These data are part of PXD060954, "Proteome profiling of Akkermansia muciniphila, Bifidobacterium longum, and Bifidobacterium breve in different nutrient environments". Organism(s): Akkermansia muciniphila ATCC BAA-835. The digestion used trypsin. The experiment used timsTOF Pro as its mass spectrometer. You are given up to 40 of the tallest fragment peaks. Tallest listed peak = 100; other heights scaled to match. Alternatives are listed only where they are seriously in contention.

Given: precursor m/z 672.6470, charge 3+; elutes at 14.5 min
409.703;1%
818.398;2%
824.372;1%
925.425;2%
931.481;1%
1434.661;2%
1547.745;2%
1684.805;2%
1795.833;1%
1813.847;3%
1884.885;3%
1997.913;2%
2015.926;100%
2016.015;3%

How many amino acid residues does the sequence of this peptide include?
Its length is 16 residues.

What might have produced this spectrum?
MAEHIVHLC[+57.0215]TDEELYR
Certainty: 0.99

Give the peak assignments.
409.703 = b7 2+ | 818.398 = b7 | 824.372 = y6 | 925.425 = y7 | 931.481 = b8 | 1434.661 = y11 | 1547.745 = y12 | 1684.805 = y13 | 1795.833 = y14-H2O | 1813.847 = y14 | 1884.885 = y15 | 2015.926 = prec

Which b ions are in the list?
b7 and b8.